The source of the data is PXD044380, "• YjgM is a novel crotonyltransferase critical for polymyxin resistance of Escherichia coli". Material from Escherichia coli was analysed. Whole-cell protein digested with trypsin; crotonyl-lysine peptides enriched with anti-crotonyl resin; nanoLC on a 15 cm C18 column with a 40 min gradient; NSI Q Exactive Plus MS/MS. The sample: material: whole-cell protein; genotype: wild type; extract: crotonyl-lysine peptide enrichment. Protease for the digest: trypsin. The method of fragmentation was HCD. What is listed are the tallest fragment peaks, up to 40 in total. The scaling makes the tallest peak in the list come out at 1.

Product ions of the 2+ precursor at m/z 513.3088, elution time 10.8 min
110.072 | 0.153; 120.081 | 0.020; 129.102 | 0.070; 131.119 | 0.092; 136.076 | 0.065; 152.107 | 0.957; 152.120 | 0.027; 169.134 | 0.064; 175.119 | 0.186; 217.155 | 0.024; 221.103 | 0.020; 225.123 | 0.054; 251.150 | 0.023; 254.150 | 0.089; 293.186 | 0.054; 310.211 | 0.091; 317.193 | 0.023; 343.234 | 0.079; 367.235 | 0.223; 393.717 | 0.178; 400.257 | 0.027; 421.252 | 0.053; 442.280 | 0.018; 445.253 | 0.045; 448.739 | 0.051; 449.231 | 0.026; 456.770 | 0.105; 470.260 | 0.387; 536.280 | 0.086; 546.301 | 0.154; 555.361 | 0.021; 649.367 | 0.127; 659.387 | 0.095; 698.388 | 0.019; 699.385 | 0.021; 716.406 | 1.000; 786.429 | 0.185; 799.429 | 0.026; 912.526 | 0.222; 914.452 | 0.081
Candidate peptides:
1. IK[Crotonyl]GLTQAAR 90%
Theoretical neutral mass: 1024.6029 Da | Intensity explained: 44% | Bonds covered: 7 of 8 | Protein: Flagellin (fliC, P04949) | Species: Escherichia coli | Neutral mass: 1024.603 Da
Labelled peaks: y1 = 175.119 | y3 = 317.193 | y4 = 445.253 | y5 = 546.301 | y6 = 659.387 | y7 = 716.406 | y8 = 912.526 | y8^2 = 456.770 | b2 = 310.211 | b3 = 367.235 | y7-18 = 698.388 | y7-17 = 699.385 | b2-17 = 293.186 | int K[Crotonyl]G = 254.150